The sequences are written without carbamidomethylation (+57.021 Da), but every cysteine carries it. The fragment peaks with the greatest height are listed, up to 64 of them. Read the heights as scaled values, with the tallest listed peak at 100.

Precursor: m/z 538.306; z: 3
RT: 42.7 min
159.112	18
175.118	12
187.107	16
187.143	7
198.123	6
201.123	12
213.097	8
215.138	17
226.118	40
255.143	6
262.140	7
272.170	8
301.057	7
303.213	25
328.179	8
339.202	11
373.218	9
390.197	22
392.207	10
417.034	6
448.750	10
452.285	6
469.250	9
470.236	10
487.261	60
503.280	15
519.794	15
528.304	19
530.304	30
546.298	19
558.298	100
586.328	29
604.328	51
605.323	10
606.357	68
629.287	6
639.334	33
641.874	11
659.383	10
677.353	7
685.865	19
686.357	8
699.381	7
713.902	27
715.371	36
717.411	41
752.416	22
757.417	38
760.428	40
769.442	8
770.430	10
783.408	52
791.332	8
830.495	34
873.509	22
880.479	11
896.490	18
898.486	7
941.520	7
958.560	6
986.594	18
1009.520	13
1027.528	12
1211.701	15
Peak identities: y2 +DK (262.140), y4 +GA (390.197), y5 +I (503.280), y6 +T (604.328), y7 +I (717.411), y8 +L (830.495), y9 +Q (958.560), y10++ +P (528.304), b5 (487.261), b6 +A (558.298), b7++ +P (328.179), b8 +Q (783.408), b8++ (392.207), b9 +L (896.490), b9++ (448.750), y9-NH3 (941.520), y10-NH3++ (519.794), b5-H2O (469.250), b5-NH3 (470.236), a6 (530.304), int VS-CO (159.112), int VS (187.107), int IT-CO (187.143), int PQ-CO (198.123), int IT (215.138), int PQ (226.118), int PQL (339.202), int PQLI (452.285)
Best hit: RVSGSAPQLITIGADK
Reliability: confident
Theoretical neutral mass: 1611.8944 Da; Bonds covered: 9 of 15; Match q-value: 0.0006; Order not fixed by the main ion series: R1-S5, G13-A14, D15-K16

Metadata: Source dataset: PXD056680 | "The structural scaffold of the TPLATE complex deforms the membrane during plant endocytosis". The sample comes from Arabidopsis thaliana. The peptides result from digestion with trypsin.